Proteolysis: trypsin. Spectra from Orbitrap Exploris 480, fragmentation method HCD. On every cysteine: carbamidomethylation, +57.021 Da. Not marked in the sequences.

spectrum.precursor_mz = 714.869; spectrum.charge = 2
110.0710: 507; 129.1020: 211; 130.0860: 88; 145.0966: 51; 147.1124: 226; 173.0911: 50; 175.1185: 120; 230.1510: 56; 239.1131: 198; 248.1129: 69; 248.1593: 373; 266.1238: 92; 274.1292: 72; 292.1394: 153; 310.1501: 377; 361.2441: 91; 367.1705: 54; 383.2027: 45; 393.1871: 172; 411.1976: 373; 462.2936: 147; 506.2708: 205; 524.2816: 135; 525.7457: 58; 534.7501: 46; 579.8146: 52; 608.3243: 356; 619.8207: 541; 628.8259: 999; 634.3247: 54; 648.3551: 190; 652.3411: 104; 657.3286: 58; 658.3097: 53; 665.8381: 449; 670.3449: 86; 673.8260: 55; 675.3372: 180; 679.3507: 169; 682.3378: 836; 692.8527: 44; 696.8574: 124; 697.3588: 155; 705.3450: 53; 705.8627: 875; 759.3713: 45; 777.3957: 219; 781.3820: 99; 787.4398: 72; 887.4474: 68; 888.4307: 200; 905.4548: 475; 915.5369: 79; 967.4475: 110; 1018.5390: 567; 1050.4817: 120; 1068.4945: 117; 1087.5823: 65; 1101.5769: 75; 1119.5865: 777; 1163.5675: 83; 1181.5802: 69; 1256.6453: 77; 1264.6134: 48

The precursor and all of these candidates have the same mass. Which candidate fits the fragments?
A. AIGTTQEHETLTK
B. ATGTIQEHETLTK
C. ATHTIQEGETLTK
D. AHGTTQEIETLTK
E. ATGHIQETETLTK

Option C. b and y ions matched: 9 for A, 12 for B, 22 for C, 11 for D and 14 for E.

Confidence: secure, 99%
Fragment annotation:
- 147.11: y1
- 248.16: y2
- 361.24: y3
- 462.29: y4
- 648.36: y6
- 777.40: y7
- 905.45: y8
- 1018.54: y9
- 1119.59: y10
- 1256.65: y11
- 628.83: y11++
- 679.35: y12++
- 173.09: b2
- 310.15: b3
- 411.20: b4
- 524.28: b5
- 652.34: b6
- 781.38: b7
- 967.45: b9
- 1068.49: b10
- 534.75: b10++
- 1181.58: b11
- 129.10: y1-H2O
- 130.09: y1-NH3
- 230.15: y2-H2O
- 887.45: y8-H2O
- 888.43: y8-NH3
- 1101.58: y10-H2O
- 619.82: y11-H2O++
- 670.34: y12-H2O++
- 292.14: b3-H2O
- 393.19: b4-H2O
- 506.27: b5-H2O
- 634.32: b6-H2O
- 1050.48: b10-H2O
- 525.75: b10-H2O++
- 1163.57: b11-H2O
- 1264.61: b12-H2O
- 145.10: a2
- 383.20: a4
- 705.86: prec-H2O++
- 239.11: int TH
- 110.07: imm(H)